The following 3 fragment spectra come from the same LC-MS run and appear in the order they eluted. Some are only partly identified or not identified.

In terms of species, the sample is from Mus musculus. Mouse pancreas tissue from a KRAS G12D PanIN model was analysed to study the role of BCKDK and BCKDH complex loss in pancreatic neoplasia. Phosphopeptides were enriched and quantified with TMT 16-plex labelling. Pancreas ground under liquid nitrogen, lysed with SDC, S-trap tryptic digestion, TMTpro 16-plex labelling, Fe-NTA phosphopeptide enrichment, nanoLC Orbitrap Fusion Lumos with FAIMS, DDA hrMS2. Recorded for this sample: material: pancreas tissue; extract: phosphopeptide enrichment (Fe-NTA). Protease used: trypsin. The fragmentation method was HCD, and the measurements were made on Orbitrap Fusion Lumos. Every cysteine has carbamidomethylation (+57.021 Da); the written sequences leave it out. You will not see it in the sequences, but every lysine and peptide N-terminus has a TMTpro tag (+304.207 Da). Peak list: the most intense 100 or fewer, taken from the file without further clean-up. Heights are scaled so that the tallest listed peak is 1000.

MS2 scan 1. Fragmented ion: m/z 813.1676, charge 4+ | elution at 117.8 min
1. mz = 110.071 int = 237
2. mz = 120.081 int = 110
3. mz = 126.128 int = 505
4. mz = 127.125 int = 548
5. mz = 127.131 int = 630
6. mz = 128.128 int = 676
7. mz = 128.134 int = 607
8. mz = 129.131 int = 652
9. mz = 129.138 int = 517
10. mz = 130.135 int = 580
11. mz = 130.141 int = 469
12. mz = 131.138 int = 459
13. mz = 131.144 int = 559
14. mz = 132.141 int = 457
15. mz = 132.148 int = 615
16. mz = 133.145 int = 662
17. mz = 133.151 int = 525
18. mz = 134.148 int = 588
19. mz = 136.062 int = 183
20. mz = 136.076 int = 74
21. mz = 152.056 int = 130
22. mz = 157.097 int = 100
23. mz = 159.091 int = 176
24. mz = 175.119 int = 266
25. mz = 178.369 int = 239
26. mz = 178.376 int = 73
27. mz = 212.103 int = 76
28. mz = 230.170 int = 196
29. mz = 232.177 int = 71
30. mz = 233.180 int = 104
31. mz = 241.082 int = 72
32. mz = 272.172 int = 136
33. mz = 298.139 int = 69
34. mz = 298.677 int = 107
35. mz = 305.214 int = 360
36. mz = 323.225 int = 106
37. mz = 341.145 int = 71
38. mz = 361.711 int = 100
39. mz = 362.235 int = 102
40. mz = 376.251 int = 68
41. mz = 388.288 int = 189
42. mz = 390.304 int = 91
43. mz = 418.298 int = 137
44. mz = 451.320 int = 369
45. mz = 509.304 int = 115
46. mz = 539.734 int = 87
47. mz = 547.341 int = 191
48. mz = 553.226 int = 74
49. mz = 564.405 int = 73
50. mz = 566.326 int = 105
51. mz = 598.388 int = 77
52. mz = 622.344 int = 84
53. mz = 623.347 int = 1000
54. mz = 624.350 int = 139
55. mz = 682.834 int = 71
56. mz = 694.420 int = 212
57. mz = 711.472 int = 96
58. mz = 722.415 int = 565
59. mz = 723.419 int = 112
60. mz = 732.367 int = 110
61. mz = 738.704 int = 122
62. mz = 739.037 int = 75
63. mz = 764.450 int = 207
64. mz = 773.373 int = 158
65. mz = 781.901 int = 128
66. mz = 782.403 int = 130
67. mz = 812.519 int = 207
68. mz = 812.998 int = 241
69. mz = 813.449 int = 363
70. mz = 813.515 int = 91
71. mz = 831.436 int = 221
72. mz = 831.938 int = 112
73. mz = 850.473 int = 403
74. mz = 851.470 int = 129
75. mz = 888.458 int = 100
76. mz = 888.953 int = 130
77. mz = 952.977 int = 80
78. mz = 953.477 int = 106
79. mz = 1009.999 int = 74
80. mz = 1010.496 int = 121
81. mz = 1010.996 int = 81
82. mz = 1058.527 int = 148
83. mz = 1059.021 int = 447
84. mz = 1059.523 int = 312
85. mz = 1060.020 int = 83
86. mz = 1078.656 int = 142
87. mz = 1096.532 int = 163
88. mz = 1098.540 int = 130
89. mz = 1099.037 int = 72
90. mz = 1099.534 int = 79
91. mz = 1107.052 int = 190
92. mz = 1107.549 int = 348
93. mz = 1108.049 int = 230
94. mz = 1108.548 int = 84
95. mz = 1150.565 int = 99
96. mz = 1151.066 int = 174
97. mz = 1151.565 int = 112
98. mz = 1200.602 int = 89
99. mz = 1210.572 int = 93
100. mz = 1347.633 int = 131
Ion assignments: y1 +R 175.119, y5 773.373, y10++ 682.834, y11++ +V 732.367, y12++ +V 781.901, y13++ +V 831.436, y14++ +N 888.458, y15++ +E 952.977, y16++ +N[+0.9840] 1010.496, y17++ +P 1059.021, y18++ +P 1107.549, y18+++ 738.704, y19++ +S 1151.066, y20++ +V 1200.602, b1 +G 362.235, b2 +F 509.304, b3 +G 566.326, b4 +G 623.347, b5 +V 722.415, b6 +Q 850.473, y8-NH3 1096.532, y9-NH3 1210.572, y10-NH3 1347.633, y18-H2O++ 1098.540, a5 694.420, int(GV) 157.097, int(NP) 212.103, int(PPN[+0.9840]EN) 553.226, immonium H 110.071, immonium F 120.081, immonium W 159.091, whole tag 305.214, reporter ion 126.128, reporter ion 127.125, reporter ion 127.131, reporter ion 128.128, reporter ion 128.134, reporter ion 129.131, reporter ion 129.138, reporter ion 130.135, reporter ion 130.141, reporter ion 131.138, reporter ion 131.144, reporter ion 132.141, reporter ion 132.148, reporter ion 133.145, reporter ion 133.151, reporter ion 134.148, b4 iso1 624.350, b5 iso1 723.419, y18+++ iso1 739.037, y12++ iso1 782.403, y13++ iso1 831.938, b6 iso1 851.470, y14++ iso1 888.953, y15++ iso1 953.477, y16++ iso1 1010.996, y17++ iso1 1059.523, y17++ iso2 1060.020, y18-H2O++ iso1 1099.037, y18-H2O++ iso2 1099.534, y18++ iso1 1108.049, y18++ iso2 1108.548, y19++ iso1 1151.565
Best hit: GFGGVQVSPPN[+0.9840]ENVVVHNPSRPWWER (50%) or GFGGVQVSPPNEN[+0.9840]VVVHNPSRPWWER (45%)
Same sequence; the site is what is uncertain.

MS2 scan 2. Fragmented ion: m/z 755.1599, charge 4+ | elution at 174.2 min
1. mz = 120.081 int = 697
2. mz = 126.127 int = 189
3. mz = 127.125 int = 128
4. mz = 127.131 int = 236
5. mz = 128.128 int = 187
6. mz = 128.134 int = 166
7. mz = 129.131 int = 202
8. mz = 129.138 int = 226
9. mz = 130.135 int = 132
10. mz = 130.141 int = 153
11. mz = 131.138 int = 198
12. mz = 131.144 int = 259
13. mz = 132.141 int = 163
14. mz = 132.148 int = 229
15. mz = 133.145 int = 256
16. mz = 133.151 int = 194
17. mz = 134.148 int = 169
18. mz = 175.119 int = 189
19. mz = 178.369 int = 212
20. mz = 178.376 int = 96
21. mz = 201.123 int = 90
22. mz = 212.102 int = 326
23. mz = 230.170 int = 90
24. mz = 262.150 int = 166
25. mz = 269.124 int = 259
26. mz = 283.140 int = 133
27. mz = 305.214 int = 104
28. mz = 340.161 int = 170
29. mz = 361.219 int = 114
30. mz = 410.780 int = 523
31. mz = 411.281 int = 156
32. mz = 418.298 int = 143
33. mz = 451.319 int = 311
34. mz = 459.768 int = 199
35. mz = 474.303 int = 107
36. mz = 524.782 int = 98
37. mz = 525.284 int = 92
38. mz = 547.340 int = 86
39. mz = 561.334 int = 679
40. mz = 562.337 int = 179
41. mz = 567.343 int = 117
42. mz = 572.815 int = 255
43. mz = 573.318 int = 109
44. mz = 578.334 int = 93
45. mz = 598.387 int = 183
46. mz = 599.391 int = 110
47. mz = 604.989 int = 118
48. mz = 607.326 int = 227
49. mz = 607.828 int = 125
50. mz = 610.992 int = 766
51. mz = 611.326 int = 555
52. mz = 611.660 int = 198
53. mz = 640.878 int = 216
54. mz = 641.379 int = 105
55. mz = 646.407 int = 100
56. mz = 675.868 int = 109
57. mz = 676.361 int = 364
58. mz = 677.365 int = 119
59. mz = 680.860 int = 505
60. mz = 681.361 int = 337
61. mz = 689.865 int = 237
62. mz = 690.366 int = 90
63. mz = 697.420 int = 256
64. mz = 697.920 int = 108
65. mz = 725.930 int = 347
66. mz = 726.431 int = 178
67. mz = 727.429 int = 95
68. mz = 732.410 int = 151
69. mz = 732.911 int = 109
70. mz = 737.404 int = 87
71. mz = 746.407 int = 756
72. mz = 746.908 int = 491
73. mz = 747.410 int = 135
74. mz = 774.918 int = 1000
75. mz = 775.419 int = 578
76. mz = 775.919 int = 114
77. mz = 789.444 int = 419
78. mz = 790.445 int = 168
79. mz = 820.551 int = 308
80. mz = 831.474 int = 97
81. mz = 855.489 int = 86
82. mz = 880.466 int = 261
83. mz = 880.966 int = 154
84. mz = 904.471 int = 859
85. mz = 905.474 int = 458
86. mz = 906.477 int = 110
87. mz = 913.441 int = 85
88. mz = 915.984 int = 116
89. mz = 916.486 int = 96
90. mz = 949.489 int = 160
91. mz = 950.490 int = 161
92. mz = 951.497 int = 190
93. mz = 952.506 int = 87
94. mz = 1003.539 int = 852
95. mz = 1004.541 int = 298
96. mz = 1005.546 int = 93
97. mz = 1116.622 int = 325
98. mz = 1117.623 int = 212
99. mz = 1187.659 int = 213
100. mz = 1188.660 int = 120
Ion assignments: y1 +R 175.119, y2 +S 262.150, y3 +V 361.219, y4 +L 474.303, y5 +S 561.334, y6 +D 676.361, y7 +L 789.444, y8 +D 904.471, y9 +V 1003.539, y10 +L 1116.622, y11 +A 1187.659, b2++ +KT[+79.9663] 459.768, b4++ +PE 572.815, b6++ +SF 689.865, b7++ +L 746.407, b8++ +G 774.918, b10++ +PN 880.466, b11++ +A 915.984, b12++ +A 951.497, b2-H3PO4 820.551, b2-H3PO4++ 410.780, b5-H3PO4++ 567.343, b5-H2O++ 607.326, b6-H3PO4++ 640.878, b6-H2O++ 680.860, b7-H3PO4++ 697.420, b7-H2O++ 737.404, b8-H3PO4++ 725.930, b10-H3PO4++ 831.474, int(SL) 201.123, int(PN) 212.102, int(GPN) 269.124, int(PNA) 283.140, int(GPNA) 340.161, immonium F 120.081, whole tag 305.214, reporter ion 126.127, reporter ion 127.125, reporter ion 127.131, reporter ion 128.128, reporter ion 128.134, reporter ion 129.131, reporter ion 129.138, reporter ion 130.135, reporter ion 130.141, reporter ion 131.138, reporter ion 131.144, reporter ion 132.141, reporter ion 132.148, reporter ion 133.145, reporter ion 133.151, reporter ion 134.148, b2-H3PO4++ iso1 411.281, y5 iso1 562.337, b4++ iso1 573.318, b5-H2O++ iso1 607.828, b6-H3PO4++ iso1 641.379, y6 iso1 677.365, b6-H2O++ iso1 681.361, b6++ iso1 690.366, b7-H3PO4++ iso1 697.920, b8-H3PO4++ iso1 726.431, b7++ iso1 746.908, b7++ iso2 747.410, b8++ iso1 775.419, b8++ iso2 775.919, y7 iso1 790.445, b10++ iso1 880.966, y8 iso1 905.474, y8 iso2 906.477, b11++ iso1 916.486, y9 iso1 1004.541, y9 iso2 1005.546, y10 iso1 1117.623, y11 iso1 1188.660
Best hit: KT[+79.9663]PESFLGPNAALVDLDSLVSR (99%)
Modifications: phosphorylation on T2
Elemental formula: C119[13C]14H220N29[15N]4O43P
Error: -0.9 ppm
Explained intensity: 82%
Taxon: Mus musculus

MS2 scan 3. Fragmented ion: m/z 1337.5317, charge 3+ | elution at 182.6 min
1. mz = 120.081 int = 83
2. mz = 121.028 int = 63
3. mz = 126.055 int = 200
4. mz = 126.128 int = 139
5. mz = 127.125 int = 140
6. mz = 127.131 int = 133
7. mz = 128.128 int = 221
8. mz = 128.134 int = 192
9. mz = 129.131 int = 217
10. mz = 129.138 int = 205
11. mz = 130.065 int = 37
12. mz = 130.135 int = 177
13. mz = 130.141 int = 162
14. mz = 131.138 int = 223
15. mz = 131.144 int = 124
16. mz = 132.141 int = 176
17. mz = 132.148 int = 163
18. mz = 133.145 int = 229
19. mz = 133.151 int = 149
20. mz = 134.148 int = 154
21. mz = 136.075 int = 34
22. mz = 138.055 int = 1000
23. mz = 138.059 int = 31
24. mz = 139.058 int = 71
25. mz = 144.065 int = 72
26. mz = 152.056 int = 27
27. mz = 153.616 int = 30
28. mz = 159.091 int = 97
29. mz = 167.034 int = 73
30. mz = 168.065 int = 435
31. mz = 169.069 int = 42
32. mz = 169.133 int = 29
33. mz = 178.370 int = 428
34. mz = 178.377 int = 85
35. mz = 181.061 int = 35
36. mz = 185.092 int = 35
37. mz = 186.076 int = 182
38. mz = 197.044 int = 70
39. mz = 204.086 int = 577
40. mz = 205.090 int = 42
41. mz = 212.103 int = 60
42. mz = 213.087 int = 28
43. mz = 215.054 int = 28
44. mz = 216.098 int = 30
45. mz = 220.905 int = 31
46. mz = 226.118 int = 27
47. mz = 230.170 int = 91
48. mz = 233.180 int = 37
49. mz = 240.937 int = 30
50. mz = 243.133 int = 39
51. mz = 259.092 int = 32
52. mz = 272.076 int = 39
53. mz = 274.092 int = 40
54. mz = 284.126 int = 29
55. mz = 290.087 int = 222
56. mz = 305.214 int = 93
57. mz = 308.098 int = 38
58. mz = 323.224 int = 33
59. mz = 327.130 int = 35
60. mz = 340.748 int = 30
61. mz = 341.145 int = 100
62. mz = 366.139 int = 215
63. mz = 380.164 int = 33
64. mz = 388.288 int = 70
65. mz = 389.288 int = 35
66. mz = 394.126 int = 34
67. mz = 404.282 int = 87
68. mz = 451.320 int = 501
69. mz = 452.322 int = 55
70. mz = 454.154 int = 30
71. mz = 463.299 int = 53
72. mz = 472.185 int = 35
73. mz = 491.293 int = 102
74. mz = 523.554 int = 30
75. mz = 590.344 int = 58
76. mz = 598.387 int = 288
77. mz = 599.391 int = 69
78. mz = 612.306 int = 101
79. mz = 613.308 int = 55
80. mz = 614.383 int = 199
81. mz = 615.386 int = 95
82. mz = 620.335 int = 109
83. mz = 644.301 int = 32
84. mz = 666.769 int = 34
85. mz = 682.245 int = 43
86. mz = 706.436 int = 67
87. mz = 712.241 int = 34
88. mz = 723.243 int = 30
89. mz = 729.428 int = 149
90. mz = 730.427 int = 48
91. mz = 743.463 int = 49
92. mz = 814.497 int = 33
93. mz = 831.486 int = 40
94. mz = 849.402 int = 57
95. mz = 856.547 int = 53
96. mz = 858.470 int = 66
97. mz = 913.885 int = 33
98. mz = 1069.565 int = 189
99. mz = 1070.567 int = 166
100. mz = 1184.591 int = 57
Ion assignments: y1 +K 451.320, y2 +F 598.387, y3 +M 729.428, y4 +E 858.470, y6 +PN 1069.565, y7 +D 1184.591, b1 +W 491.293, b2 +E 620.335, b5 +GGD 849.402, a1 463.299, int(DPN) 327.130, int(PNE) 341.145, int(DDY) 394.126, int(PNEM) 472.185, immonium F 120.081, immonium Y 136.075, immonium W 159.091, whole tag 305.214, reporter ion 126.128, reporter ion 127.125, reporter ion 127.131, reporter ion 128.128, reporter ion 128.134, reporter ion 129.131, reporter ion 129.138, reporter ion 130.135, reporter ion 130.141, reporter ion 131.138, reporter ion 131.144, reporter ion 132.141, reporter ion 132.148, reporter ion 133.145, reporter ion 133.151, reporter ion 134.148, y1 iso1 452.322, y2 iso1 599.391, y3 iso1 730.427, y6 iso1 1070.567
Best hit: WEGGDS[+79.9663]NSDDYDLESDMS[+79.9663]NGWDPNEMFK as its M+2 isotope (20%) or WEGGDS[+79.9663]NSDDYDLES[+79.9663]DMSNGWDPNEMFK as its M+2 isotope (20%) or WEGGDS[+79.9663]NS[+79.9663]DDYDLESDMSNGWDPNEMFK as its M+2 isotope (15%) or WEGGDSNS[+79.9663]DDYDLESDMS[+79.9663]NGWDPNEMFK as its M+2 isotope (10%) or another sequence or form (35%)
Same sequence; the site is what is uncertain.